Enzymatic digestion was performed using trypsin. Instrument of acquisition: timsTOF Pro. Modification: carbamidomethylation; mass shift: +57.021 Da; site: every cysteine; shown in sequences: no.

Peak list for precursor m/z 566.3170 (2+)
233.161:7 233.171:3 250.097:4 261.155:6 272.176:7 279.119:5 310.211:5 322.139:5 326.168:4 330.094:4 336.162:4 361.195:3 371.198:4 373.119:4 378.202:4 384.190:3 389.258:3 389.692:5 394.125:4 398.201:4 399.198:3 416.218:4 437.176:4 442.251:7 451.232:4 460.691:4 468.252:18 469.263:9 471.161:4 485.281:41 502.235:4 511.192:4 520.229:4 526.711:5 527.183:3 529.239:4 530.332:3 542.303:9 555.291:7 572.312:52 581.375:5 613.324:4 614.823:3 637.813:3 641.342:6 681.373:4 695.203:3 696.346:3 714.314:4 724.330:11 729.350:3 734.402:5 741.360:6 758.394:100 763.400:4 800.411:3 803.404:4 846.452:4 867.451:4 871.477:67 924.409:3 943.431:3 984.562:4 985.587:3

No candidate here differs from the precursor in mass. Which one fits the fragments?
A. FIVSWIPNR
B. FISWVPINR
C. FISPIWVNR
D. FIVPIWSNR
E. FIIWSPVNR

Choose E, FIIWSPVNR. Totals of matched b and y ions: 3 for A, 3 for B, 3 for C, 3 for D and 6 for E.

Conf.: confident, 99%
Fragment matches:
233.161: a2
261.155: b2
371.198: y3-NH3
398.201: internal SPVN
468.252: y4-NH3
485.281: y4
542.303: b4-H2O
555.291: y5-NH3
572.312: y5
741.360: y6-NH3
758.394: y6
871.477: y7
984.562: y8